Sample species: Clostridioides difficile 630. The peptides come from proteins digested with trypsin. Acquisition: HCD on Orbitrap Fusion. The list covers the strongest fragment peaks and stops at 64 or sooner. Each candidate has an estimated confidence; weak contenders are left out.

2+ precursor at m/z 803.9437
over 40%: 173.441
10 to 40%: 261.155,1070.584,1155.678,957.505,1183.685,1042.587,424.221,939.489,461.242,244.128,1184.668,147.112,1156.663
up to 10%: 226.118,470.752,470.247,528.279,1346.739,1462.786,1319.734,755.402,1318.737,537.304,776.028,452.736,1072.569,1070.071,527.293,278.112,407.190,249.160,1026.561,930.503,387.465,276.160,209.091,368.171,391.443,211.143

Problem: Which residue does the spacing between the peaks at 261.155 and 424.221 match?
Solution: Subtraction gives 163.066, which matches the residue mass of tyrosine (Y) (163.063).

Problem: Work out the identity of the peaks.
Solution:
m/z 147.112: y1
m/z 244.128: y2-NH3
m/z 261.155: y2
m/z 278.112: int. YN
m/z 407.190: y3-NH3
m/z 424.221: y3
m/z 470.247: b8-H2O(2+)
m/z 470.752: b8-H2O(2+) iso1
m/z 527.293: b9-NH3(2+)
m/z 528.279: b4
m/z 537.304: y4
m/z 755.402: b6
m/z 939.489: b8-H2O
m/z 957.505: b8
m/z 1042.587: a9
m/z 1070.584: b9
m/z 1155.678: a10
m/z 1183.685: b10
m/z 1318.737: a11
m/z 1319.734: a11 iso1
m/z 1346.739: b11

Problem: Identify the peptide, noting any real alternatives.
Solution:
1. RLEELNTTIIYNK [0.99]